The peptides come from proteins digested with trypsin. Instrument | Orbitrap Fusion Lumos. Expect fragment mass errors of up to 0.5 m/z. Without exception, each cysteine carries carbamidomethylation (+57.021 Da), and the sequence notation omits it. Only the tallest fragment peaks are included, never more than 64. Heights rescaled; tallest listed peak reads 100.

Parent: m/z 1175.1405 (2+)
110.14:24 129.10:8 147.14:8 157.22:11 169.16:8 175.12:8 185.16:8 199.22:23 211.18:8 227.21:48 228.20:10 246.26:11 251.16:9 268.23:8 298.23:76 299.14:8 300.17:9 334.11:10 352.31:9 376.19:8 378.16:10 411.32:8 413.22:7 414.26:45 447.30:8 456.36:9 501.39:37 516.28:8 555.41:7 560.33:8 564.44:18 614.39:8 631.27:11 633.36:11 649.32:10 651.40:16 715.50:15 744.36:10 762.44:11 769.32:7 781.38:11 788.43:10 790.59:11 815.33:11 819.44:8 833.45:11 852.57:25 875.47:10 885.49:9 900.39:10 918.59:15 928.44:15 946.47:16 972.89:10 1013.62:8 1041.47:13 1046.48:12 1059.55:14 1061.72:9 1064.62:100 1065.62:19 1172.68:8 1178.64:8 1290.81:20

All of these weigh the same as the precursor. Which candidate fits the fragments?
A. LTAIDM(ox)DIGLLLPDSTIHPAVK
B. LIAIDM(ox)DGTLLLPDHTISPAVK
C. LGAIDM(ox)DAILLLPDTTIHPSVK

Candidate B.

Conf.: 99%
What each peak is: 147.14: y1 | 246.26: y2 | 414.26: y4 | 501.39: y5 | 614.39: y6 | 715.50: y7 | 852.57: y8 | 1064.62: y10 | 1290.81: y12 | 227.21: b2 | 298.23: b3 | 411.32: b4 | 788.43: b7 | 946.47: b9 | 1059.55: b10 | 1172.68: b11 | 129.10: y1-H2O | 300.17: y3-NH3 | 928.44: b9-H2O | 199.22: a2 | 918.59: a9 | 110.14: imm. H | 1065.62: y10 M+1